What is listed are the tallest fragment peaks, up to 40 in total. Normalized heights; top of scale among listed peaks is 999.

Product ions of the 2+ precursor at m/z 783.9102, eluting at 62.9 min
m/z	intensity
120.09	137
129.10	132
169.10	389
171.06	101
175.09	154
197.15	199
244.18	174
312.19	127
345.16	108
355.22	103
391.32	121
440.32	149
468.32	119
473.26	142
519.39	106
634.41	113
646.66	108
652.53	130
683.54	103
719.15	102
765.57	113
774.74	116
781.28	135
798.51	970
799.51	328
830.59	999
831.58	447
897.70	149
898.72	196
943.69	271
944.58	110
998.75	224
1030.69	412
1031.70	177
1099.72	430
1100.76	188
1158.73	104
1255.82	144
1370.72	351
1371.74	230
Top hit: SSSFQSLPVSSVVSR
ID confidence: highly likely
Modified residues: none; Molecular formula: C67H111N19O24; Monoisotopic mass: 1565.8049 Da; Precursor error: +0.6 ppm; Bonds covered: 5 of 14; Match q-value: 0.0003; From protein: Zinc finger, C3HC4 type (RING finger) domain-containing protein (TGME49_315950, S8G276); Protein positions: 1236-1250; Organism: Toxoplasma gondii; Residues whose order the peaks leave open: S1-F4, P8-V9, S10-R15
Peak labels: y8 830.59; y8+i 831.58; y10 1030.69; y9 943.69; y10+i 1031.70; b3-H2O or y2-H2O 244.18; b2 or y1 175.09; F immonium 120.09; b4-H2O 391.32; precursor-H2O^2 774.74; y6 634.41; y9+i 944.58; b5-H2O 519.39; y11 1158.73

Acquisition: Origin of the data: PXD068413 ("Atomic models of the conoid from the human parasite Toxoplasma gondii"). Source organism: Toxoplasma gondii. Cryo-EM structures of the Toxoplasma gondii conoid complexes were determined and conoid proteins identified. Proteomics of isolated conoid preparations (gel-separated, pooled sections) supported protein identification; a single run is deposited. The sample was digested using trypsin. Analysis was carried out on Orbitrap Eclipse. Fragment masses are of low resolution, good to about 0.5 m/z.